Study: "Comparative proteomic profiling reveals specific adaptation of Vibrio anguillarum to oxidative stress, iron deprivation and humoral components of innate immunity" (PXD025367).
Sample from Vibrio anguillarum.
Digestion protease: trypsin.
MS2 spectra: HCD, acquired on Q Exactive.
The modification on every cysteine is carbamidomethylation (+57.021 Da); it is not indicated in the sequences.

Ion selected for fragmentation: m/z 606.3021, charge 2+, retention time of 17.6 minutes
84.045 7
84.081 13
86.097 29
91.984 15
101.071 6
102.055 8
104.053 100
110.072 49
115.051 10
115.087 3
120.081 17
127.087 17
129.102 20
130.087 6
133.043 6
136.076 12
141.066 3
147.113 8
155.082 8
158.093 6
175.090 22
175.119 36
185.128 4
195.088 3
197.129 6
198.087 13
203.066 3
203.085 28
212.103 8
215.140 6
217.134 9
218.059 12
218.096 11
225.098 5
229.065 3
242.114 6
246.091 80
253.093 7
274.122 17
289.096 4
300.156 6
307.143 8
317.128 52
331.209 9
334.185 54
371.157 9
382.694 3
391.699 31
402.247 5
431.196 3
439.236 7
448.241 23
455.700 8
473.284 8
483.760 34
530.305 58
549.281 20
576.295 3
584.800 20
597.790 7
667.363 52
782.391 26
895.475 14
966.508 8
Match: (carb)-AMALDHGAAGVR
P(correct): 85%
Close rivals: something unlisted (15%)
PTMs: carbamylation on the N-terminus; Calculated monoisotopic mass: 1210.5877 Da; Matched intensity: 74%; Backbone bonds with an ion: 10 of 11; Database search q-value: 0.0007; Order not fixed by the main ion series: G10-V11
Fragment annotation: Imm-L/I 86.10, Imm-M 104.05, Imm-H 110.07, b1 115.05, y1-NH3 158.09, MA-CO internal 175.09, y1 175.12, AL internal 185.13, HG internal 195.09, MA internal 203.09, a2 218.10, DH-CO internal 225.10, b2 246.09, DH internal 253.09, ALD internal 300.16, b3 317.13, y3 331.21, y7^2 334.19, y8-H2O^2 382.69, y8^2 391.70, y4 402.25, MALD internal 431.20, y9-H2O^2 439.24, y9^2 448.24, y5 473.28, y10^2 483.76, y6 530.31, y11^2 549.28, p-NH3^2 597.79, y7 667.36, y8 782.39, y9 895.48, y10 966.51